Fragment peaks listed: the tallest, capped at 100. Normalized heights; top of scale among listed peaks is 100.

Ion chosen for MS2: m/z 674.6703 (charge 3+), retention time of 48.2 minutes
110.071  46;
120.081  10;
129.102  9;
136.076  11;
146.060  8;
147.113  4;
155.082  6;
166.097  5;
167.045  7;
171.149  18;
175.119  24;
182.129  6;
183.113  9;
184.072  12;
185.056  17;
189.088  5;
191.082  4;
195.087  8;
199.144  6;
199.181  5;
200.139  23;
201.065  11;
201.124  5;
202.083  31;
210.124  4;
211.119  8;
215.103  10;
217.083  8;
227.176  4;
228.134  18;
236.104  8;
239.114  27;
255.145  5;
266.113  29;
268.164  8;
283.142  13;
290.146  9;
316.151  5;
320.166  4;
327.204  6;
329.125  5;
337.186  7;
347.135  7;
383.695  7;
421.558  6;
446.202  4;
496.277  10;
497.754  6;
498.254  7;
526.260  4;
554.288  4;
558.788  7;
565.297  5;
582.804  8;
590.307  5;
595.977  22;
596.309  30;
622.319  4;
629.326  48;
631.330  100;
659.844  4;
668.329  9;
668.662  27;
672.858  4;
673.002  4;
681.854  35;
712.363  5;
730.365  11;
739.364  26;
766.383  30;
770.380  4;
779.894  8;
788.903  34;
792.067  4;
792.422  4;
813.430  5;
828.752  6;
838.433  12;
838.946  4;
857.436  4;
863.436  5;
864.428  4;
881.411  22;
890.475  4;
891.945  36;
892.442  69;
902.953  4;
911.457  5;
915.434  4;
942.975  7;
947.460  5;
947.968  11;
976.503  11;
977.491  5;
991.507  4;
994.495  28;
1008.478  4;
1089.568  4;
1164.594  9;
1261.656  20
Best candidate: W[+31.9898]QVVDTPGILDHPLEDR (0.90)
Modifications: dioxidation on W1 | Chemical formula: C89H136N24O30 | Error: +1.8 ppm | Matched intensity: 54% | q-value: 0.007 | Taxon: Homo sapiens
Fragment assignments: {"y1+": 175.119, "y2+": 290.146, "y5+": 629.326, "y6+": 766.383, "y6++": 383.695, "y7+": 881.411, "y8+": 994.495, "y8++": 497.754, "y9++": 554.288, "y10+": 1164.594, "y10++": 582.804, "y11+": 1261.656, "y11++": 631.330, "y12++": 681.854, "y13++": 739.364, "y14++": 788.903, "y15++": 838.433, "b2+": 347.135, "b3+": 446.202, "y9-H2O+": 1089.568, "y11-H2O++": 622.319, "y13-H2O++": 730.365, "y14-H2O++": 779.894, "b2-H2O+": 329.125, "a1+": 191.082, "parent-H2O+++": 668.662, "internal PG": 155.082, "internal VV-CO": 171.149, "internal DT-CO": 189.088, "internal VV": 199.144, "internal IL-CO": 199.181, "internal QV-CO": 200.139, "internal VD": 215.103, "internal DT": 217.083, "internal IL": 227.176, "internal QV": 228.134, "internal PGI": 268.164, "internal VDT": 316.151, "internal QVV": 327.204, "internal PGILD": 496.277, "imm(H)": 110.071, "y8++ isotope": 498.254}

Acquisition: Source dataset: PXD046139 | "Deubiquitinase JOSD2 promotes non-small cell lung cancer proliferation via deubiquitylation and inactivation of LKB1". The sample was sourced from Homo sapiens. Enzymatic digestion was performed using trypsin. Fragmentation was carried out by HCD, with Q Exactive Plus as the instrument.